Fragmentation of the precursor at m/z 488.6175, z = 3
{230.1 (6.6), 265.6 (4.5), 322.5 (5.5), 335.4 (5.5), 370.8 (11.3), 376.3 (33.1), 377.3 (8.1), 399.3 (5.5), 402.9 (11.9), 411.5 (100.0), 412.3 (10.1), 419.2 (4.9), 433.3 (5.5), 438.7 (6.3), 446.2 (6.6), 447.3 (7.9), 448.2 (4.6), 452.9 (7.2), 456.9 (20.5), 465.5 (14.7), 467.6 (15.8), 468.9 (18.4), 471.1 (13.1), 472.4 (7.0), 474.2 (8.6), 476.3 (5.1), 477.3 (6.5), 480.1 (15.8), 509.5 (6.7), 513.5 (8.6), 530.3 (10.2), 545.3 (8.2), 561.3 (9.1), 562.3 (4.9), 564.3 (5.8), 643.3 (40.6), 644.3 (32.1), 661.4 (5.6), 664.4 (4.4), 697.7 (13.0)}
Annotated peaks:
* 265.6 = b2²⁺
* 370.8 = b4²⁺
* 376.3 = y1
* 377.3 = y1 M+1
* 411.5 = y5²⁺
* 447.3 = y2
* 467.6 = y6²⁺
* 530.3 = b2
* 545.3 = b7²⁺
* 561.3 = y3
* 643.3 = b3
Suggested sequence: [TMT6plex]-HYIPYNAK[TMT6plex]
Estimated probability: 0.95
Could also be: none
PTMs: a TMT 6/10/11-plex tag on the N-terminus and a TMT 6/10/11-plex tag on K8; Molecular formula: C64[13C]8H108N14[15N]2O16; Precursor error: -2.2 ppm; Intensity explained: 48%; Bond coverage: 6 of 7; Protein's organism: Mus musculus

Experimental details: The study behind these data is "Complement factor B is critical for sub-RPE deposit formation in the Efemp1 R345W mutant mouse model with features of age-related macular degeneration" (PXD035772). The sample was prepared from Mus musculus. Peptides were produced with trypsin as the protease. MS/MS on Orbitrap Fusion Lumos, fragmentation by CID. Fragment m/z values are accurate only to about 0.5.